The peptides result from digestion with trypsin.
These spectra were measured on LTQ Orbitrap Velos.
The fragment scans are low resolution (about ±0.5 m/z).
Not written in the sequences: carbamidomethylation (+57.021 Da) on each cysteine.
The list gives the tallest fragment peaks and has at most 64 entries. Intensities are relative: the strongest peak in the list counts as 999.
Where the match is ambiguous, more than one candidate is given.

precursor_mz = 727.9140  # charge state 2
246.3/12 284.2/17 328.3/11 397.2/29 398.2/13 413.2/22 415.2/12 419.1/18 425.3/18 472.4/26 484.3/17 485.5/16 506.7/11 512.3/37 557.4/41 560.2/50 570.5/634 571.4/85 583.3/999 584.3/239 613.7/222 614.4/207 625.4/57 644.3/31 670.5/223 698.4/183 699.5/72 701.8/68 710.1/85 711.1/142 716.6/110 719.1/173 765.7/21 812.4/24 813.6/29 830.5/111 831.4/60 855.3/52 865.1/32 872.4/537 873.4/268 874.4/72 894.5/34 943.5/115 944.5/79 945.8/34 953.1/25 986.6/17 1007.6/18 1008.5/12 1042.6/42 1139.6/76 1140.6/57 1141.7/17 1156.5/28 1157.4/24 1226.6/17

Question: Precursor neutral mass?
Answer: Mass (neutral) 1453.813 Da, computed as (m/z − 1.00728) × 2.

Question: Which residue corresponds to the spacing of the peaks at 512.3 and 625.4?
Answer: With a residue mass of 113.1, leucine or isoleucine (L/I) matches the gap of 113.1.

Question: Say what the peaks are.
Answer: 328.3 [y2], 415.2 [y3], 583.3 [y5], 698.4 [y6], 830.5 [y7], 943.5 [y8], 472.4 [y8^2+], 1042.6 [y9], 1139.6 [y10], 570.5 [y10^2+], 613.7 [y11^2+], 670.5 [y12^2+], 413.2 [b4], 512.3 [b5], 625.4 [b6], 872.4 [b8], 397.2 [y3-H2O], 812.4 [y7-H2O], 813.6 [y7-NH3], 719.1 [parent-H2O^2+], 584.3 [y5 iso1], 699.5 [y6 iso1], 831.4 [y7 iso1], 873.4 [b8 iso1], 944.5 [y8 iso1], 1140.6 [y10 iso1]

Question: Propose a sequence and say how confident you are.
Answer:
1. DISPVLK[+4.0251]DPASFR[+6.0201] - 99%

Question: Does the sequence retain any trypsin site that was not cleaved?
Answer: There are none.